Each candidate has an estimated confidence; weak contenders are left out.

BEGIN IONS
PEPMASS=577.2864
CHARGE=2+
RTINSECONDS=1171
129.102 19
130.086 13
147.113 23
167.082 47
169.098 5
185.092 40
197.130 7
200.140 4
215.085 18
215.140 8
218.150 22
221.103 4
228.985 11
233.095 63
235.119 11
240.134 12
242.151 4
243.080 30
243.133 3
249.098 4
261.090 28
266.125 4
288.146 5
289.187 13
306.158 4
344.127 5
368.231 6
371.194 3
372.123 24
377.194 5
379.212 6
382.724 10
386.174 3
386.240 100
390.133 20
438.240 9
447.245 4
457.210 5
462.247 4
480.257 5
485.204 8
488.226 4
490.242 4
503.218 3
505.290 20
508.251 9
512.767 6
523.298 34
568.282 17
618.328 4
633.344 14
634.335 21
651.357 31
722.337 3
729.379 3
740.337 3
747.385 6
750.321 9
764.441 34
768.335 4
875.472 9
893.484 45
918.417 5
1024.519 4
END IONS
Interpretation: EMEIQHPAAK
Confidence in the match: 99%
Molecular formula: C49H80N14O16S; Calculated monoisotopic mass: 1152.5597 Da; Precursor mass error: -1.3 ppm; Explained intensity: 76%; Backbone bonds with an ion: 9 of 9; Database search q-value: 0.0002; Order taken from the database: none
Assigned peaks: 129.102 y1-H2O, 130.086 y1-NH3, 147.113 y1, 169.098 PA internal, 200.140 y2-H2O, 215.140 EI-CO internal, 218.150 y2, 233.095 a2, 235.119 HP internal, 240.134 PAA internal, 242.151 IQ internal, 243.080 b2-H2O, 243.133 EI internal, 261.090 b2, 266.125 QH internal, 289.187 y3, 306.158 HPA internal, 368.231 y4-H2O, 371.194 EIQ internal, 372.123 b3-H2O, 377.194 HPAA internal, 379.212 IQH internal, 382.724 y7^2, 386.240 y4, 390.133 b3, 438.240 y8-H2O^2, 447.245 y8^2, 485.204 b4-H2O, 503.218 b4, 508.251 EIQH internal, 512.767 y9^2, 523.298 y5, 568.282 prec-H2O^2, 634.335 y6-NH3, 651.357 y6, 740.337 a6, 750.321 b6-H2O, 764.441 y7, 768.335 b6, 875.472 y8-H2O, 893.484 y8, 918.417 b8-H2O, 1024.519 y9

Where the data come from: Experimental condition: organism: Metallosphaera javensis and Candidatus Micrarchaeota ARM-1; material: whole cells; treatment: co-culture with symbiont ARM-1. The sample was digested using trypsin. Instrument: Orbitrap Exploris 480 (fragmentation by HCD).